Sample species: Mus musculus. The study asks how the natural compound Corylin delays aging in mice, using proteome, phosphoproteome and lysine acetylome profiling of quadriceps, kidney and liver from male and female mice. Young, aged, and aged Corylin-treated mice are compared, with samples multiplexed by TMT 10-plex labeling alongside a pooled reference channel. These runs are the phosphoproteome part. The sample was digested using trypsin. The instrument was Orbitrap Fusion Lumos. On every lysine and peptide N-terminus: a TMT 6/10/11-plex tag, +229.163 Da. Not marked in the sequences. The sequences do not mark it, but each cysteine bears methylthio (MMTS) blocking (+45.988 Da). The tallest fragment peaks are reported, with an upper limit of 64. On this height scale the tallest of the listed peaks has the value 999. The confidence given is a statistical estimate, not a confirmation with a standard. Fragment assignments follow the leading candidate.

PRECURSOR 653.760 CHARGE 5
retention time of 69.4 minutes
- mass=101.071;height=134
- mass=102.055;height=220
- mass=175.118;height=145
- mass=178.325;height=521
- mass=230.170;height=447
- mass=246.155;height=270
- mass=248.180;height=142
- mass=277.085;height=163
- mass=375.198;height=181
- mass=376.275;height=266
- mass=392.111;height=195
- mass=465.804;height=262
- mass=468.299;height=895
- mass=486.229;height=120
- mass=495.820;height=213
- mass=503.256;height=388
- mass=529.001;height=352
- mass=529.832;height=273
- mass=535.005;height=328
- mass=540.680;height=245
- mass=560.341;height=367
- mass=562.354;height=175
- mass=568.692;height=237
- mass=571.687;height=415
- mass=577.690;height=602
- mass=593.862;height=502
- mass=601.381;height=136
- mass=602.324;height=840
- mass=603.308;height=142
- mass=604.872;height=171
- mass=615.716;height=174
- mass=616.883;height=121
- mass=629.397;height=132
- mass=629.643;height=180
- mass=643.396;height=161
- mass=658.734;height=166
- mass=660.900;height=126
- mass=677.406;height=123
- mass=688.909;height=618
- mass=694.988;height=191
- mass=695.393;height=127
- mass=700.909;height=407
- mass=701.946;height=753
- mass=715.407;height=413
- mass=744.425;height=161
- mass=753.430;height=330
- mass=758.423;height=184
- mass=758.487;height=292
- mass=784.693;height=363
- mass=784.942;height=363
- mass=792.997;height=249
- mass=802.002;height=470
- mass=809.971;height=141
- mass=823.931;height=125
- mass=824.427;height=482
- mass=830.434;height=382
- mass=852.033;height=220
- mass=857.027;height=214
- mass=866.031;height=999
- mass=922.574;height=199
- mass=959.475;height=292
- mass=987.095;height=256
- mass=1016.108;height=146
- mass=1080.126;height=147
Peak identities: 101.071 [imm Q], 102.055 [imm E], 175.118 [y1], 230.170 [cleaved tag], 246.155 [y2], 277.085 [internal EM[Oxidation]], 375.198 [y3], 392.111 [internal M[Oxidation]ED], 468.299 [b6^3], 486.229 [y4-NH3], 503.256 [y4], 535.005 [b8^3], 577.690 [b9^3], 602.324 [y5], 677.406 [b12^3], 701.946 [b6^2], 715.407 [y6], 758.487 [b7^2], 792.997 [b8-H2O^2], 802.002 [b8^2], 830.434 [y7], 857.027 [b9-H2O^2], 866.031 [b9^2], 922.574 [b10^2], 959.475 [y8], 987.095 [b11^2], 1080.126 [b13^2]
Ranked matches: {"KKLETDISQIQ[Deamidated]GEM[Oxidation]EDIVQEAR": "strong", "KKLETDISQIQGEM[Oxidation]EDIVQEAR via the M+1 peak": "very weak"}
PTMs: deamidation on Q11 and oxidation on M14 | Cleavages seen: 16 of 21 | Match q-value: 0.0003 | Precursor neutral mass: 3263.764 Da | Residues whose order the peaks leave open: K1-D6